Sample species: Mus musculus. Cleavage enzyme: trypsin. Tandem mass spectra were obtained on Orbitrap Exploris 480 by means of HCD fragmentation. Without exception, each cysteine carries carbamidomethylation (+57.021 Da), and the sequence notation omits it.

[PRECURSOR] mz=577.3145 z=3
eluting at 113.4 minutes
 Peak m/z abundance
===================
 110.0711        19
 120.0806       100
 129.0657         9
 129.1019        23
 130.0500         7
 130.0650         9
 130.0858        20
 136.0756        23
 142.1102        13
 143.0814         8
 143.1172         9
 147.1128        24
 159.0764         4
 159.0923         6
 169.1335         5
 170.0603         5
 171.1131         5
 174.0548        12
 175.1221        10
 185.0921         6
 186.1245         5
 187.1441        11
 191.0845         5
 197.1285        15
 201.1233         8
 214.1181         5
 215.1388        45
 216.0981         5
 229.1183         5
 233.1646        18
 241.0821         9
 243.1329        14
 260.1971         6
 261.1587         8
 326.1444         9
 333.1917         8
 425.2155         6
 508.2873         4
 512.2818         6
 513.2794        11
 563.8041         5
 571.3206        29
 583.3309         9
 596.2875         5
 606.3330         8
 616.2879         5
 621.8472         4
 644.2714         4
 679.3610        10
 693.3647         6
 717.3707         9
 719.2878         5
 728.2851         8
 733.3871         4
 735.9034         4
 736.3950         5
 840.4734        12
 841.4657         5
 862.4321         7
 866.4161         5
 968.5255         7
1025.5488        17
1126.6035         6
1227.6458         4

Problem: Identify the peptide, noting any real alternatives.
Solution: EIFLTTGGAGSLHLWK
Confidence in the match: confident

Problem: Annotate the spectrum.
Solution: 110.0711 (H immonium) | 120.0806 (F immonium) | 129.0657 (internal GA) | 129.1019 (y1-H2O) | 130.0858 (y1-NH3) | 147.1128 (y1) | 159.0764 (internal TG) | 159.0923 (W immonium) | 201.1233 (internal SL) | 215.1388 (a2) | 216.0981 (internal TGG) | 233.1646 (internal IF-CO) | 243.1329 (b2) | 261.1587 (internal IF) | 333.1917 (y2) | 513.2794 (y10++) | 563.8041 (y11++) | 583.3309 (y4) | 840.4734 (y7) | 968.5255 (y9) | 1025.5488 (y10) | 1126.6035 (y11) | 1227.6458 (y12)